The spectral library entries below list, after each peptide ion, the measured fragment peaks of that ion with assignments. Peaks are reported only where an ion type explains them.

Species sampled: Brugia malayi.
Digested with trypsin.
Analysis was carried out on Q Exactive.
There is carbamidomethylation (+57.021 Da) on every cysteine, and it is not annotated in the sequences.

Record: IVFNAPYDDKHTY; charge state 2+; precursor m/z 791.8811
1. 110.071  0.527 (immonium H)
2. 120.080  1.000 (immonium F)
3. 136.075  0.232 (immonium Y)
4. 158.092  0.108 (int. NA-CO)
5. 185.164  0.895 (a2)
6. 186.087  0.076 (int. NA)
7. 213.159  0.683 (b2)
8. 219.148  0.105 (int. VF-CO)
9. 233.127  0.184 (int. PY-CO)
10. 234.122  0.120 (int. FN-CO)
11. 239.113  0.165 (int. HT)
12. 247.143  0.089 (int. VF)
13. 261.123  0.063 (int. PY)
14. 262.117  0.519 (int. FN)
15. 266.160  0.066 (int. KH)
16. 283.127  0.138 (y2)
17. 333.154  0.279 (int. FNA)
18. 360.226  0.118 (b3)
19. 361.185  0.093 (int. VFN)
20. 376.149  0.126 (int. PYD)
21. 402.176  0.243 (y3-H2O)
22. 420.185  0.190 (y3)
23. 432.222  0.187 (int. VFNA)
24. 474.268  0.091 (b4)
25. 491.175  0.204 (int. PYDD)
26. 517.312  0.081 (a5)
27. 519.728  0.072 (y8^2)
28. 528.280  0.062 (b5-NH3)
29. 545.306  0.237 (b5)
30. 548.279  0.092 (y4)
31. 555.246  0.071 (y9^2)
32. 612.268  0.104 (y10^2)
33. 619.268  0.195 (int. PYDDK)
34. 663.308  0.092 (y5)
35. 676.798  0.095 (y11-H2O^2)
36. 677.288  0.137 (y11-NH3^2)
37. 685.801  0.740 (y11^2)
38. 701.340  0.204 (b12^2)
39. 735.334  0.077 (y12^2)
40. 735.838  0.089 (y12^2 13C)
41. 760.323  0.061 (y6-H2O)
42. 778.335  0.075 (y6)
43. 782.873  0.305 (precursor-H2O^2)
44. 1020.438  0.161 (y8-H2O)
45. 1038.449  0.837 (y8)
46. 1109.484  0.182 (y9)
47. 1205.517  0.060 (y10-H2O)
48. 1223.533  0.153 (y10)
49. 1370.596  0.230 (y11)
Reliability: almost certain